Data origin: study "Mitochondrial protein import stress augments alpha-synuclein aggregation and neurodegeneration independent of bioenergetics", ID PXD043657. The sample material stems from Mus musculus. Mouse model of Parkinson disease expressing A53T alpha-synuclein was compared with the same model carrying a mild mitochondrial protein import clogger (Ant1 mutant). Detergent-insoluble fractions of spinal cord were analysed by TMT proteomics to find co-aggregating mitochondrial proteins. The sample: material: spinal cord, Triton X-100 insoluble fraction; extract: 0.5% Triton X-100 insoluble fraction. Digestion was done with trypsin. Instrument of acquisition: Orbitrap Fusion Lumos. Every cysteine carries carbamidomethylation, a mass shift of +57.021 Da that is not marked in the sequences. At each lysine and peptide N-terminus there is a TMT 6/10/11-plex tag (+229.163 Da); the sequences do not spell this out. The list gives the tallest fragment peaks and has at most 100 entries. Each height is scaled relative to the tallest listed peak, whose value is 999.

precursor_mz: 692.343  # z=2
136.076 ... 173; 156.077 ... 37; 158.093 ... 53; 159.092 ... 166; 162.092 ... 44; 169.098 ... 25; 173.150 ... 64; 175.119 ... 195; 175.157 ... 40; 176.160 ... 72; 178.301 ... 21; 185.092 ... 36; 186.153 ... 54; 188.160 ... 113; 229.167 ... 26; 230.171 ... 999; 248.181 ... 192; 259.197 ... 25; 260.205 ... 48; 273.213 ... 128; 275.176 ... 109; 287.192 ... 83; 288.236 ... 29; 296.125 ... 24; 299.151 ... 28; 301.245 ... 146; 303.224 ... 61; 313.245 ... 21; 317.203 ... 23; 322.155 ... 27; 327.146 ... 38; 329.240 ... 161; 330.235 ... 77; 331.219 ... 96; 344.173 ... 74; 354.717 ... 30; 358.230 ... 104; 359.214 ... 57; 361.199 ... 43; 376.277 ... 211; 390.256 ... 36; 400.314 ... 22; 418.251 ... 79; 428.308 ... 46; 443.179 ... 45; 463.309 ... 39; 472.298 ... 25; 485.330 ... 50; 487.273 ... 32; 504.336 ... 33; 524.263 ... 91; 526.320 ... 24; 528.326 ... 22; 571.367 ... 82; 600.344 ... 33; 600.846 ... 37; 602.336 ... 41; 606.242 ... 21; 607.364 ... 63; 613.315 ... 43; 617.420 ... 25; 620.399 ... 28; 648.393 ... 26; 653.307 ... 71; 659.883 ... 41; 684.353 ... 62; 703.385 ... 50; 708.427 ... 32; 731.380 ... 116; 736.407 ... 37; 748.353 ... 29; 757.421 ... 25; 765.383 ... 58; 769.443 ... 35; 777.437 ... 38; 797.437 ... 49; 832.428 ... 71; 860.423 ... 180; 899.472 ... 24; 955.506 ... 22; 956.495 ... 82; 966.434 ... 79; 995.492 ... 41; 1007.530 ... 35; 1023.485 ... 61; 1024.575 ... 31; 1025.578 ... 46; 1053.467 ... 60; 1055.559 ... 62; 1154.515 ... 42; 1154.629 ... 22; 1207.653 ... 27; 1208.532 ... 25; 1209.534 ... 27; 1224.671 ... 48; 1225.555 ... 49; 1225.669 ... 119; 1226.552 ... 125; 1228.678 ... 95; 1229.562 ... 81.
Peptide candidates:
1. TSPSEEYWR - almost certain
Calculated mass: 1382.6669 Da | Explained intensity: 42% | Backbone bonds with an ion: 7 of 8 | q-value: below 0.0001 | From protein: Sodium- and chloride-dependent glycine transporter 1 (Slc6a9, P28571) | Precursor neutral mass: 1382.671 Da
Ions assigned: 175.119 is y1 | 361.199 is y2 | 524.263 is y3 | 653.307 is y4 | 966.434 is y7 | 1053.467 is y8 | 331.219 is b1 | 418.251 is b2 | 602.336 is b4 | 731.380 is b5 | 860.423 is b6 | 1023.485 is b7 | 158.093 is y1-NH3 | 344.173 is y2-NH3 | 303.224 is a1 | 390.256 is a2 | 703.385 is a5 | 832.428 is a6 | 995.492 is a7 | 443.179 is int(PSEE) | 606.242 is int(PSEEY) | 136.076 is imm(Y) | 159.092 is imm(W) | 230.171 is cleaved tag